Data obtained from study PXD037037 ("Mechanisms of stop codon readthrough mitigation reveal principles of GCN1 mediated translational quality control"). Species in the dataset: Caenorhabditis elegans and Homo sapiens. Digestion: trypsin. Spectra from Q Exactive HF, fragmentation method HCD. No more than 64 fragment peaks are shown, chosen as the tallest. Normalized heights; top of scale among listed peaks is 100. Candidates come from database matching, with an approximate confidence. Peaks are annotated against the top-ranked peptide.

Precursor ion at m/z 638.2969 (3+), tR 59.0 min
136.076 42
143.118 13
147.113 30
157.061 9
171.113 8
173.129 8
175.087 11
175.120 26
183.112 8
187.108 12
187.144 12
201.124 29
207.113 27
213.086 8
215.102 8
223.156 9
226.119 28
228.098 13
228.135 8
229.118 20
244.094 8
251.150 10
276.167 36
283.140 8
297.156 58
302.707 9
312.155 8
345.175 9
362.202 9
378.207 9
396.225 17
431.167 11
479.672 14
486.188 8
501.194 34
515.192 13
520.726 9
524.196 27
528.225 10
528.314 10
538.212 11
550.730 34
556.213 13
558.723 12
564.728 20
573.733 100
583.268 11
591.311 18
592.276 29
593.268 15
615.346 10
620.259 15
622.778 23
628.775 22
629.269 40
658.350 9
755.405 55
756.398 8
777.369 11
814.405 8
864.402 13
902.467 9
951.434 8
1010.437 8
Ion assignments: b2-H2O 157.061 | y1 175.120 | b3-H2O 228.098 | y2 276.167 | b4 345.175 | y5 591.311 | y7 777.369 | y8 864.402 | y9 951.434
Suggested sequence: SSAVQDVSSTSSGESIDTR 90%
Formula: C74H125N23O36 | Intensity explained: 12% | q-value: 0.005 | Protein: Large ribosomal subunit protein uL4m (mrpl-4, O17005) | Protein's organism: Caenorhabditis elegans | Observed mass: 1911.869 Da | Termini: one end was not made by the enzyme | Residues whose order the peaks leave open: S1-V4, Q5-T10, G13-E14, S15-D17